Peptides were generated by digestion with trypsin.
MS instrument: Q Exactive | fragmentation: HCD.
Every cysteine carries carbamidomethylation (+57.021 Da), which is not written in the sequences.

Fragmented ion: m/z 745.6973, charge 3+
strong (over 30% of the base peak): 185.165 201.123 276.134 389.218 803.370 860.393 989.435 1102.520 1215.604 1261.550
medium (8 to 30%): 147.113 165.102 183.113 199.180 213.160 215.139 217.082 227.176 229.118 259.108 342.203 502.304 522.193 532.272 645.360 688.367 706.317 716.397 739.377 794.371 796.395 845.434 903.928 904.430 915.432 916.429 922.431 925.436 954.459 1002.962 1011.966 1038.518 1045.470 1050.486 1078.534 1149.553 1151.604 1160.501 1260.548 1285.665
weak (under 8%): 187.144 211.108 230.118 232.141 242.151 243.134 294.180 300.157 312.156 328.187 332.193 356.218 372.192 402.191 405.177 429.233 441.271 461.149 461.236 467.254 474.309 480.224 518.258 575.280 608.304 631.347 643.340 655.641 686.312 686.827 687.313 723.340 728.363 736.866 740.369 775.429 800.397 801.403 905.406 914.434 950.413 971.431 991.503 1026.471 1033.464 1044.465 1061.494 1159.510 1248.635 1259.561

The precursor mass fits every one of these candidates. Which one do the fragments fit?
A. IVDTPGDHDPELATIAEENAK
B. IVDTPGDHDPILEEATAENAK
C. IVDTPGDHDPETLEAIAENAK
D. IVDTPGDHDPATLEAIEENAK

Select C (IVDTPGDHDPETLEAIAENAK). b and y ions that find a matching peak: 13 for A, 14 for B, 17 for C and 13 for D.

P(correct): 99%
Ions assigned: 147.11 y1; 185.17 a2; 201.12 y2-NH3; 213.16 b2; 328.19 b3; 332.19 y3; 429.23 b4; 461.24 y4; 522.19 int PGDHD; 532.27 y5; 643.34 y12++; 645.36 y6; 686.83 b13-H2O++; 716.40 y7; 845.43 y8; 903.93 y17++; 904.43 y17++ isotope; 922.43 a9; 950.41 b9; 954.46 y18++; 1002.96 y19-H2O++; 1011.97 y19++; 1061.49 y20++; 1259.56 b12-H2O; 1285.67 y12
Probable second peptide in the scan: FQLLEGPPETM(+15.99)GR [z=2] - 232.14 y2; 276.13 b2; 389.22 b3; 480.22 y4; 502.30 b4; 631.35 b5; 688.37 b6; 706.32 y6; 803.37 y7; 860.39 y8; 989.44 y9; 1102.52 y10; 1215.60 y11